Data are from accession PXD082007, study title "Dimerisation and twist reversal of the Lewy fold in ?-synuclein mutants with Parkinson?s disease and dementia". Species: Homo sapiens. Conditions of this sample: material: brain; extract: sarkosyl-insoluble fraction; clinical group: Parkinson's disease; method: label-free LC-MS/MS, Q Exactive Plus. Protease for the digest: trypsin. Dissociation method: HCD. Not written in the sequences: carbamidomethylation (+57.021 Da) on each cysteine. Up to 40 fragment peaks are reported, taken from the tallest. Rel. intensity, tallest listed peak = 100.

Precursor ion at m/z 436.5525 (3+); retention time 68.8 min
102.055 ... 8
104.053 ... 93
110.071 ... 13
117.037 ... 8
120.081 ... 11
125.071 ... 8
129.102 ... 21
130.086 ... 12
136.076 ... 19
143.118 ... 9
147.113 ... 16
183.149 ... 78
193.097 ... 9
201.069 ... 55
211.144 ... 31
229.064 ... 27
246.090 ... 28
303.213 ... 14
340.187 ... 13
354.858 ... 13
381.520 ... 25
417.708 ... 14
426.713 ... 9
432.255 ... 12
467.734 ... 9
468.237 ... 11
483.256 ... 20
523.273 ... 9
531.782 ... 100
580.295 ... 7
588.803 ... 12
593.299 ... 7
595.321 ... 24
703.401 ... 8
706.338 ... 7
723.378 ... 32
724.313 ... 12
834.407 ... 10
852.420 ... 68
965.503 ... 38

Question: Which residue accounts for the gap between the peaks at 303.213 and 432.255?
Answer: Difference 129.042, in line with glutamate (E) (residue mass 129.043).

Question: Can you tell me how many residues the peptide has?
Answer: It has 10 residues.

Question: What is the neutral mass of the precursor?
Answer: 1306.636 Da [(m/z − 1.00728) × 3].

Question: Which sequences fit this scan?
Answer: MNPLEQYERK
Confidence: 99%
Also possible: none

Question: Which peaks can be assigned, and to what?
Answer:
  102.055 E immonium
  104.053 M immonium
  129.102 y1-H2O
  130.086 y1-NH3
  136.076 Y immonium
  147.113 y1
  183.149 internal PL-CO
  211.144 internal PL
  229.064 b2-NH3
  246.090 b2
  303.213 y2
  340.187 internal PLE
  354.858 y8+++
  417.708 y6-H2O++
  426.713 y6++
  432.255 y3
  483.256 y7++
  523.273 y8-NH3++
  531.782 y8++
  580.295 y9-NH3++
  588.803 y9++
  595.321 y4
  723.378 y5
  834.407 y6-H2O
  852.420 y6
  965.503 y7